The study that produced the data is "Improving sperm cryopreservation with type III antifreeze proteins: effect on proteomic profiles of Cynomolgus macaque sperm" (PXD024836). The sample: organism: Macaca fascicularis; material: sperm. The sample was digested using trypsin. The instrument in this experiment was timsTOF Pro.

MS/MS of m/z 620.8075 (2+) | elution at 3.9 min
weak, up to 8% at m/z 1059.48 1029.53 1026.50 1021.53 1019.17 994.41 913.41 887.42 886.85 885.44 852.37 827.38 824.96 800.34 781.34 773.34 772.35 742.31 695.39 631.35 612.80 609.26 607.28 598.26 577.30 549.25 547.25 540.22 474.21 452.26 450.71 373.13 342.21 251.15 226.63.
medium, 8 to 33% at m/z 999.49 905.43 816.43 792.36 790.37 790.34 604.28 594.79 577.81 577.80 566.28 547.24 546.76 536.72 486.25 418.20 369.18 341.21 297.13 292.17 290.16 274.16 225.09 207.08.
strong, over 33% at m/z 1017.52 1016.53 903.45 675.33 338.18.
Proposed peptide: SHIIDKEENR, 0.99
Mods: none
Chemical formula: C51H85N17O19
Calculated mass: 1239.6208 Da
Mass error: -16.4 ppm
Intensity explained: 45%
Measured neutral mass: 1239.600 Da
Peak labels: y_3 +ENR = 418.20, y_4 +E = 547.25, y_5 +K = 675.33, y_6 +D = 790.37, y_7 +I = 903.45, y_8 +I = 1016.53, y_9 2+ +H = 577.30, b_3 +SHI = 338.18, b_5 +ID = 566.28, y_6-H2O = 772.35, y_6-NH3 = 773.34, y_7-H2O = 885.44, y_8-NH3 = 999.49, b_2-H2O = 207.08, internal HI = 251.15, internal EEN = 373.13